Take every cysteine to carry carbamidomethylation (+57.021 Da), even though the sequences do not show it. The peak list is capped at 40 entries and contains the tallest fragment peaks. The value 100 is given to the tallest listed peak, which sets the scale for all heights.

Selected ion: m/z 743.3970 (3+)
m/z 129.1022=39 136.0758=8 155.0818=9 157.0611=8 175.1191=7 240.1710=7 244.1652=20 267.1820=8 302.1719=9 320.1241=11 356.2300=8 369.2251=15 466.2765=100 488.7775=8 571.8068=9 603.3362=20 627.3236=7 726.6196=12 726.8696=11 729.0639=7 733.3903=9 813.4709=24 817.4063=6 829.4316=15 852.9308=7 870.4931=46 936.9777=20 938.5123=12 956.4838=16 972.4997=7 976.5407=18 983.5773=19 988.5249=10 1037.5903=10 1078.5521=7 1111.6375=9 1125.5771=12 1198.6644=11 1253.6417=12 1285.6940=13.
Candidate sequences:
1) (+43.01)-KLASQGDSISSQLGPIHPPPR, probability 0.99
Modified residues: carbamylation on the N-terminus
Elemental formula: C96H158N30O31
Theoretical neutral mass: 2227.1709 Da
Matched intensity: 56%
Neutral mass: 2227.169 Da
Order not shown by the fragments: K1-L2, S4-Q5, G6-I9, P15-I16
Interpreted peaks: 155.0818 [int GP] | 175.1191 [y1] | 267.1820 [b2-H2O] | 302.1719 [y5 2+] | 356.2300 [b3] | 369.2251 [y3] | 466.2765 [y4] | 603.3362 [y5] | 813.4709 [y7] | 829.4316 [y16 2+] | 870.4931 [y8] | 936.9777 [y18 2+] | 972.4997 [y19 2+] | 983.5773 [y9] | 1111.6375 [y10] | 1198.6644 [y11] | 1285.6940 [y12]

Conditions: The sample was obtained from Homo sapiens. The sample: clinical group: histologically normal; time: adult; material: natural killer cells; extract: basic reversed-phase peptide fractionation; method: basic reversed-phase fractionation, LTQ Orbitrap Elite; fraction: 08. The digesting enzyme was trypsin. The data were collected using HCD fragmentation.